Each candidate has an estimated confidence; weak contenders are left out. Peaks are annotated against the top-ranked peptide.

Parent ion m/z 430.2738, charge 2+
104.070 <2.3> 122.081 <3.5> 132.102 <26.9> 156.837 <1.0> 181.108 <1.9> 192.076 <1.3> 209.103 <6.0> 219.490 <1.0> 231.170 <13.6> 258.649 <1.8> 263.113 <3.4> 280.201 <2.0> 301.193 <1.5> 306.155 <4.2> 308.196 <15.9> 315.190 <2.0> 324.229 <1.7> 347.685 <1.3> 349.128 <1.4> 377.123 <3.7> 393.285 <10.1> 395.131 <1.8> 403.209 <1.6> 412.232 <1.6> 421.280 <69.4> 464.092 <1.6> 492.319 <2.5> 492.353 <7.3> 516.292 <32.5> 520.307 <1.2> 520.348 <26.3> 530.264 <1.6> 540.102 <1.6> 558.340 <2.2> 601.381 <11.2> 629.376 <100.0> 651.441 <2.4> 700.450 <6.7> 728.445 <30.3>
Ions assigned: 132.10 is y1, 231.17 is y2, 651.44 is y6, 209.10 is b2, 306.16 is b3, 403.21 is b4, 516.29 is b5, 258.65 is b5++, 629.38 is b6, 315.19 is b6++, 728.45 is b7, 181.11 is a2, 601.38 is a6, 700.45 is a7, 308.20 is internal-PPL, 324.23 is internal-PLL, 421.28 is internal-PPLL, 520.35 is internal-PPLLV
Peptide call: AHPPLLVL
Conf.: near certain
Mods: none; Calculated monoisotopic mass: 858.5327 Da; Matched intensity: 87%; Backbone bonds with an ion: 6 of 7; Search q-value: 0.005; Protein match: Suppressor of SWI4 1 homolog (PPAN, Q9NQ55); Position in protein: 136-143; Organism: Homo sapiens; Precursor neutral mass: 858.533 Da; Residues whose order the peaks leave open: A1-H2

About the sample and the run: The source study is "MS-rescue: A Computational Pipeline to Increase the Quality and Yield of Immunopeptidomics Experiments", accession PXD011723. Material from Homo sapiens was analysed. Sample details: strain: Jurkat; material: cells; health: T-cell acute lymphoblastic leukemia; treatment: lysis with sodium deoxycholate; dose: 0.25% (w/v); extract: HLA class I immunoprecipitation (W6/32); fraction: pooled odd fractions. Undigested sample; no protease applied. Spectrometer: Orbitrap Fusion Lumos.